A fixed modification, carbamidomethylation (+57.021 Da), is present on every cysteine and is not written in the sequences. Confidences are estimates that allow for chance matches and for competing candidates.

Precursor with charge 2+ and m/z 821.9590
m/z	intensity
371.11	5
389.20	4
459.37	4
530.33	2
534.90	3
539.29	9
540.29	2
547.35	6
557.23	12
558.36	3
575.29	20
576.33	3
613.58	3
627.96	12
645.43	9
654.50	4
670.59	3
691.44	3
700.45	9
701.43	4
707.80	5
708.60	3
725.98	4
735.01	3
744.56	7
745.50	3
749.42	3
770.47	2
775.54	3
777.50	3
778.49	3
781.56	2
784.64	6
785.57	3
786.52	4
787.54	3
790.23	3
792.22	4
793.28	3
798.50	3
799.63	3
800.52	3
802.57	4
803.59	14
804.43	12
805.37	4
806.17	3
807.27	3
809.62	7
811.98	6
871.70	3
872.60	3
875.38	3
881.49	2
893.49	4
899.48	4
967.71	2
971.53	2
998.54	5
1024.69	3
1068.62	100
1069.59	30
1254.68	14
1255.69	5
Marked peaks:
- 371.11: b4-H2O
- 389.20: b4
- 459.37: y4
- 547.35: a5
- 557.23: b5-H2O
- 575.29: b5
- 576.33: b5 M+1
- 627.96: y11^2
- 645.43: y6
- 744.56: y7
- 745.50: y7 M+1
- 778.49: y14^2
- 881.49: b8-H2O
- 899.48: b8
- 971.53: y9
- 998.54: b9
- 1068.62: y10
- 1069.59: y10 M+1
- 1254.68: y11
- 1255.69: y11 M+1
First choice: SSTLWPQVVSVIQAK, near certain
PTMs: none
Monoisotopic mass: 1641.9090 Da
Mass error: -3.4 ppm
Intensity explained: 58%
Bonds covered: 7 of 14
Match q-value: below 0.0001
Precursor neutral mass: 1641.903 Da

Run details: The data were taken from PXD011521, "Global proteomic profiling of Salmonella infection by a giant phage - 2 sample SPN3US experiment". Protein digestion was performed with trypsin. Measurements were performed with LTQ Orbitrap Velos as the instrument. Low-resolution MS/MS; allow 0.5 m/z on fragment masses.